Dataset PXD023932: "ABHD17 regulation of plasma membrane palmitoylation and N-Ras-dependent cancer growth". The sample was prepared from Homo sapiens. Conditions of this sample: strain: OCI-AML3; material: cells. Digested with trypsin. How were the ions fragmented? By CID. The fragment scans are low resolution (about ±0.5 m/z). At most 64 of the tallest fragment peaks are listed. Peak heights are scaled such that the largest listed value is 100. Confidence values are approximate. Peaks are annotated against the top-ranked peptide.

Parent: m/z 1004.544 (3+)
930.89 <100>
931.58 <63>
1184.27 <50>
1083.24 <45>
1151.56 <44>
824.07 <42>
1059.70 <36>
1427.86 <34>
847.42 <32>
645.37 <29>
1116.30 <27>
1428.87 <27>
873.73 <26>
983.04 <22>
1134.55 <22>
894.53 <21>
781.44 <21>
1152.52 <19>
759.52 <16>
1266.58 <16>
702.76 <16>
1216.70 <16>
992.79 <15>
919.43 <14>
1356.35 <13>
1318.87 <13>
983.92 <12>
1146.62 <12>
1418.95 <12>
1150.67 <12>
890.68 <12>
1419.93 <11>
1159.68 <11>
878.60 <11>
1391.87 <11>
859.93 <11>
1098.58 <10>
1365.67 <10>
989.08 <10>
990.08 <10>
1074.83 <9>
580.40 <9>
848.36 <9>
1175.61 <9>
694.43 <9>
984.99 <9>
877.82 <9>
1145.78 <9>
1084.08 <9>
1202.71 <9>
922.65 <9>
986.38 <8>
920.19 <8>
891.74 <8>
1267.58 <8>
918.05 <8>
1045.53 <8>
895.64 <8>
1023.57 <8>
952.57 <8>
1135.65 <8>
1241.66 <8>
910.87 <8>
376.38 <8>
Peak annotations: y_1 376.38, y_3 580.40, b_4 645.37, y_4 694.43, b_10++ 759.52, y_5 781.44, b_11++ 824.07, b_6 847.42, b_6 M+1 848.36, b_12++ 873.73, y_6 894.53, y_6 M+1 895.64, b_13++ 930.89, y_13++ 983.04, y_7 1023.57, b_15++ 1059.70, y_15++ 1083.24, b_16++ 1116.30, b_17-H2O++ 1150.67, y_8 1151.56, y_8 M+1 1152.52, b_17++ 1159.68, y_17++ 1184.27, b_18++ 1216.70, y_18++ 1241.66, y_9 1266.58, y_9 M+1 1267.58, b_20++ 1318.87, y_20++ 1356.35, y_10 1365.67
Call: (+229.16)-ATQDSDTVK(+229.16)LEVDQELSNGFK(+229.16) - high, 99%
Modifications: a TMT 6/10/11-plex tag on the N-terminus, a TMT 6/10/11-plex tag on K9 and a TMT 6/10/11-plex tag on K21 | Explained intensity: 61% | Observed mass: 3010.610 Da